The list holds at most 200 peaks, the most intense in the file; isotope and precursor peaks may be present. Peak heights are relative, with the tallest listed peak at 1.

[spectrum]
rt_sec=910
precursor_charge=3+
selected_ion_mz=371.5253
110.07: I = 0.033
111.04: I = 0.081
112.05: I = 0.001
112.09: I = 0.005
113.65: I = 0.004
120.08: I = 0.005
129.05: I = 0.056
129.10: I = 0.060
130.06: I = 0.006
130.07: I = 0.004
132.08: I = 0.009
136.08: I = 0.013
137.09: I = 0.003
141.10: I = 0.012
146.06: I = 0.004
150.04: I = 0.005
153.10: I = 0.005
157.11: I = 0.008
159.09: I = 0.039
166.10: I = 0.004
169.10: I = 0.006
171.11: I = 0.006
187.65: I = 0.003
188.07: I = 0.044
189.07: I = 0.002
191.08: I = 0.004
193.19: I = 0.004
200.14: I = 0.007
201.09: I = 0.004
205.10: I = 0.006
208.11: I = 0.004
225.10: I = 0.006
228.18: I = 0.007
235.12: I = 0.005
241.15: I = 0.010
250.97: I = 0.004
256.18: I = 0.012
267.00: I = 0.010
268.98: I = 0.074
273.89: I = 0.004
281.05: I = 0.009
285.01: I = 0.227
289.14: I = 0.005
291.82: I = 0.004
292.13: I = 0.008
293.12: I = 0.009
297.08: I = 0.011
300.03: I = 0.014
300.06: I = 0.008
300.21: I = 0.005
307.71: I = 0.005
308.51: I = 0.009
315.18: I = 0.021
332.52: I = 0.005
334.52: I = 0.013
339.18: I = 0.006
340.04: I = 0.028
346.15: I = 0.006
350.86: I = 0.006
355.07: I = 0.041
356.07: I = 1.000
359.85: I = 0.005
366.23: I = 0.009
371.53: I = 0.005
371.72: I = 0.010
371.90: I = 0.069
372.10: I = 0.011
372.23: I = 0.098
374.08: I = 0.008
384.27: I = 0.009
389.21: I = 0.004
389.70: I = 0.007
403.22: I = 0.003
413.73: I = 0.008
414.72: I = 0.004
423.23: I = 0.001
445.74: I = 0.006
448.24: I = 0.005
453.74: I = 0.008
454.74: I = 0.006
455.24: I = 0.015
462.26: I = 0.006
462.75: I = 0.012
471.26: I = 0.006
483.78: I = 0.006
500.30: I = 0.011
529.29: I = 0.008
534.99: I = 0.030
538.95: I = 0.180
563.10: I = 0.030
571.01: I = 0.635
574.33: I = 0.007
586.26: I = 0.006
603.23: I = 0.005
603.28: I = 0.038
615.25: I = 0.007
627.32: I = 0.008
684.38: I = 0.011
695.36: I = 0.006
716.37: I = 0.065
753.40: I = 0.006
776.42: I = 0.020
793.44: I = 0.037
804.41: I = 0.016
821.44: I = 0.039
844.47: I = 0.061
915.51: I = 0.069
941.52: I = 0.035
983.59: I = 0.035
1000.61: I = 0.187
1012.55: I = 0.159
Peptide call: RVKNGEHSW
Reliability: 90%
Elemental formula: C48H73N17O14
Calculated monoisotopic mass: 1111.5523 Da
Explained intensity: 6%
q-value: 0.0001
Species: Homo sapiens
Observed mass: 1111.554 Da
Peak labels: {"110.07": "imm H", "112.09": "imm R-NH3", "120.08": "b2-NH3++", "159.09": "imm W", "205.10": "y1", "228.18": "a2", "241.15": "b4-NH3++", "256.18": "b2", "292.13": "y2", "371.53": "precursor+++", "384.27": "b3", "445.74": "b8-H2O++", "454.74": "b8++", "615.25": "y5", "684.38": "b6", "793.44": "a7", "804.41": "b7-NH3", "821.44": "b7"}

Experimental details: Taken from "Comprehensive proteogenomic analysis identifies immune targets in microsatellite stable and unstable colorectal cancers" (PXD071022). Sampled organism(s): Homo sapiens. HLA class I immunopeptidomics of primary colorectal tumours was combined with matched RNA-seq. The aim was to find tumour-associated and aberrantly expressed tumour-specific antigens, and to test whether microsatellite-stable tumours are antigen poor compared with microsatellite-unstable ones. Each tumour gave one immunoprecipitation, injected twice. Sample conditions: material: primary tumor tissue (colon); clinical group: colorectal adenocarcinoma; extract: HLA class I peptides (W6/32 immunoprecipitation). The peptides were not produced by a protease digestion step. Data were collected on Orbitrap Ascend.